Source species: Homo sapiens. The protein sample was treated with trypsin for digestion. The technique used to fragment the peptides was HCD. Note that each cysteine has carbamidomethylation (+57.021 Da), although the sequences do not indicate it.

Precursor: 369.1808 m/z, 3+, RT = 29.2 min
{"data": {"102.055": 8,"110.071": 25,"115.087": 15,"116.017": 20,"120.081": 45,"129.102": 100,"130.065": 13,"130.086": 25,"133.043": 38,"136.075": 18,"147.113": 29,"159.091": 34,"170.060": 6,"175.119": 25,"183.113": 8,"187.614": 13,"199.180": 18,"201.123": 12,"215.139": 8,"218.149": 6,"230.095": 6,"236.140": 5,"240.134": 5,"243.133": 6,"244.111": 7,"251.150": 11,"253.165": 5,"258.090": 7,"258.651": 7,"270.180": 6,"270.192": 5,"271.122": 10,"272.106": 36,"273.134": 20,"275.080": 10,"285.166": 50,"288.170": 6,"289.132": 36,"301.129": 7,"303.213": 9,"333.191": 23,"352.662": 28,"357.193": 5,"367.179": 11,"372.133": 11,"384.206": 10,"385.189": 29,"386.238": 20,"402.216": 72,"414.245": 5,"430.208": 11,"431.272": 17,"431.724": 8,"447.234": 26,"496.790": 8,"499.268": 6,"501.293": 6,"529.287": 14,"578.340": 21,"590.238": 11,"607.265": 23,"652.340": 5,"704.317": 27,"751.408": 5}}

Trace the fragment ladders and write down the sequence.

For the precursor at m/z 369.1808 in charge state 3+, the neutral mass is 1104.521 Da.

With water plus a proton (19.018) as the starting point, the y ladder from the C-terminus reads:
y1 147.113: +128.095 = K
y2 333.191: +186.078 = W
y3 447.234: +114.043 = N
y4 607.265: +160.031 = C(+57.02)
y5 704.317: +97.052 = P
The whole peptide (MH+) lies 401.21 above the last y ion, matching an unresolved gap

b series from the N-terminal end, starting value H+ (1.007):
b2 289.132: +288.125 = a gap that may be C(+57.02) + K (this step gives no order)
b3 402.216: +113.084 = L/I
b4 499.268: +97.052 = P

Together the steps give [288.125]LPCNWK, with each open stretch written as its mass. I and L are not distinguished.

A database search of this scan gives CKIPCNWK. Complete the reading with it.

- C[Carbamidomethyl]K: calculated 288.126, observed 288.125
Its calculated mass is 1104.521 Da, and the precursor gives 1104.521.

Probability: 0.99
Fragment matches:
  147.11 y1 +K
  333.19 y2 +W
  447.23 y3 +N
  607.27 y4 +C
  704.32 y5 +P
  352.66 y5^2
  289.13 b2 +CK
  402.22 b3 +I
  499.27 b4 +P
  129.10 y1-H2O
  130.09 y1-NH3
  430.21 y3-NH3
  590.24 y4-NH3
  271.12 b2-H2O
  272.11 b2-NH3
  384.21 b3-H2O
  385.19 b3-NH3
  133.04 a1
  230.10 int PC-CO
  258.09 int PC
  273.13 int NW-CO
  275.08 int CN
  301.13 int NW
  372.13 int PCN
  159.09 Imm-W